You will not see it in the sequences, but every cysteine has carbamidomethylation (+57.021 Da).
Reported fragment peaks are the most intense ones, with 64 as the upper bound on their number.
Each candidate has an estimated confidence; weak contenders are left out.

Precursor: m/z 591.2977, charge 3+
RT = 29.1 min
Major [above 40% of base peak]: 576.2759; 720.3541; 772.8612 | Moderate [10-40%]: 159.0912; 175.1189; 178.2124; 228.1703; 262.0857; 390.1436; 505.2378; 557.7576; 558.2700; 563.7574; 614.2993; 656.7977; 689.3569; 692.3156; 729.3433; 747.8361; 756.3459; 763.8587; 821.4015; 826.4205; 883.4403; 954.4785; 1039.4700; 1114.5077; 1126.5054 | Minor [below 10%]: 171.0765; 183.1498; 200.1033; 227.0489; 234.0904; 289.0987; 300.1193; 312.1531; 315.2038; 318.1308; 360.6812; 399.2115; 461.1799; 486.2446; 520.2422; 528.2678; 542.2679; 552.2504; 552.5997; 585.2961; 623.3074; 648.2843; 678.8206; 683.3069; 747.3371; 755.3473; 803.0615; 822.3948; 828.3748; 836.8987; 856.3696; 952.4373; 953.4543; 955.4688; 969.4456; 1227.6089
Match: VKSTELCAGHLAGGTDR (99%)
Modifications: only the fixed ones
Formula: C72H122N24O26S
Precursor error: +1.7 ppm
Intensity explained: 47%
Cleavages seen: 12 of 16
Species: Macaca mulatta
Neutral mass: 1770.871 Da
Peak identities:
175.1189 y1+
505.2378 y5+
576.2759 y6+
689.3569 y7+
826.4205 y8+
883.4403 y9+
954.4785 y10+
1114.5077 y11+
557.7576 y11++
614.2993 y12++
678.8206 y13++
729.3433 y14++
772.8612 y15++
228.1703 b2+
315.2038 b3+
542.2679 b10++
558.2700 y6-H2O+
763.8587 y15-H2O++
528.2678 b5-NH3+
585.2961 precursor-H2O+++
289.0987 int(CAG)
300.1193 int(STE-H2O)
318.1308 int(STE)
Likely co-fragmented peptide: TCQAWSSMTPHSHSR, charge 3, m/z 591.59; its peaks: b2+ 262.0857, b3+ 390.1436, y3+ 399.2115, b4+ 461.1799, y4+ 486.2446, y6+ 720.3541, y7+ 821.4015, y8+ 952.4373, y9+ 1039.4700, y10+ 1126.5054

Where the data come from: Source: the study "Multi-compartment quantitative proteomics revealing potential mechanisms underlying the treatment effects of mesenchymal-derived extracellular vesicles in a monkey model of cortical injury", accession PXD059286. The sample derives from Macaca mulatta. The sample: material: depleted plasma; health: cortical injury of primary motor cortex; time: 14 days after injury (before second infusion). The protease used was trypsin. The mass spectrometer used was Orbitrap Fusion Lumos, with HCD as the fragmentation method.